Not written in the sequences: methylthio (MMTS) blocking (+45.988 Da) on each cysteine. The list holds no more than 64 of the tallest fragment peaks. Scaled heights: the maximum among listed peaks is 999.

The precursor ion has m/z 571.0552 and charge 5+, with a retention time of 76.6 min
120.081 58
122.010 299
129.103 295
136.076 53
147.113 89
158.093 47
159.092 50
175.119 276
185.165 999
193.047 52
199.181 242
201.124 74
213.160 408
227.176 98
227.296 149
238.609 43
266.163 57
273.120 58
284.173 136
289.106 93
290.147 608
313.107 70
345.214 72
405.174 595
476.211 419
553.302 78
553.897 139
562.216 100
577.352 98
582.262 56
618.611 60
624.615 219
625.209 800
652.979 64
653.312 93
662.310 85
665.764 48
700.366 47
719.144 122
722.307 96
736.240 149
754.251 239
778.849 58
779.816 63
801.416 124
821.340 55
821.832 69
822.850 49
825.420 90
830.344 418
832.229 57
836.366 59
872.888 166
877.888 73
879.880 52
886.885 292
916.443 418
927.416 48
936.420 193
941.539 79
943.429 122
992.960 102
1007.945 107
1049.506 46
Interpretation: LVTDLTKVHKECCHGDLLECADDR - 0.90
PTMs: only the fixed ones; Monoisotopic mass: 2850.2301 Da; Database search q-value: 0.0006; Protein match: Albumin (ALB, P02769); Protein positions: 257-280; Protein's organism: Bos taurus; Precursor neutral mass: 2850.240 Da; Order not shown by the fragments: L1-V2, T3-D16
Ions assigned: 158.093: y1-17 | 175.119: y1 | 185.165: a2 | 199.181: internal LL-28 | 201.124: internal VT | 213.160: b2 | 227.176: internal LL | 238.609: y4^2 | 266.163: internal HK | 273.120: y2-17 | 290.147: y2 | 313.107: y5^2 | 405.174: y3 | 476.211: y4 | 624.615: b16^3 | 625.209: y5 | 662.310: b17^3 | 736.240: y6-18 | 754.251: y6 | 927.416: b16-18^2 | 936.420: b16^2 | 992.960: b17^2 | 1049.506: b18^2

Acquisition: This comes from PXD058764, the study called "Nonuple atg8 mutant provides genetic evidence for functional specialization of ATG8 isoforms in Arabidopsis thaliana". The sample was obtained from Arabidopsis thaliana. The study tests whether the nine ATG8 isoforms of Arabidopsis thaliana have specialised functions, using a nonuple atg8 mutant complemented with single isoforms. Proximity labelling proteomics (TurboID fused to ATG8A or ATG8H, with TurboID alone as control) in seedlings under nitrogen starvation or control medium identifies isoform-specific interactors. Sample details: strain: Col-0; material: seedlings, 7-day-old; extract: streptavidin pull-down of biotinylated proteins, on-bead trypsin digest. Protein cleavage by trypsin. How were the spectra acquired? On Orbitrap Exploris 480, using HCD.